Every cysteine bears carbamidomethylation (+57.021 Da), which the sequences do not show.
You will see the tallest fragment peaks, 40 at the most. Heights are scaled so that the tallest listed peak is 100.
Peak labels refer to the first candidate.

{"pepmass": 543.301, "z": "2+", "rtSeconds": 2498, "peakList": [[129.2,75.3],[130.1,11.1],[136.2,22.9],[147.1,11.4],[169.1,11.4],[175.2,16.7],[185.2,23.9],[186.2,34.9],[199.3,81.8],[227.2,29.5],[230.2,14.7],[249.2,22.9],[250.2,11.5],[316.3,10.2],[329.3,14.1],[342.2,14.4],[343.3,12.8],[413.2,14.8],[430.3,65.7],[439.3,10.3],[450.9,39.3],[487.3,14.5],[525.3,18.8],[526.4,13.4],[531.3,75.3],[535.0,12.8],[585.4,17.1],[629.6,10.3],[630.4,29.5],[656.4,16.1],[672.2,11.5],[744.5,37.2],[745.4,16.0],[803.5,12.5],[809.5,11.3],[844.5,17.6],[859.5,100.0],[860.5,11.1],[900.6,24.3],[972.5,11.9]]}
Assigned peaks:
  175.2 y1
  430.3 y4
  531.3 y5
  630.4 y6
  744.5 y7
  859.5 y8
  972.5 y9
  227.2 b2
  342.2 b3
  656.4 b6
  413.2 y4-NH3
  439.3 b4-NH3
  199.3 a2
  745.4 y7 isotope
  860.5 y8 isotope
Leading candidate: LLDNVTPSAR (secure)
Monoisotopic mass: 1084.5877 Da
Intensity explained: 52%
Cleavages seen: 7 of 9
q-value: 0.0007

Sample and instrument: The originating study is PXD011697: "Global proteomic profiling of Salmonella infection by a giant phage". Conditions of this sample: organism: Salmonella enterica serovar Typhimurium; material: cells; medium: M9CA medium with glucose. The enzyme used for digestion was trypsin. Spectra were acquired on Orbitrap Fusion Lumos. Fragment masses are of low resolution, good to about 0.5 m/z.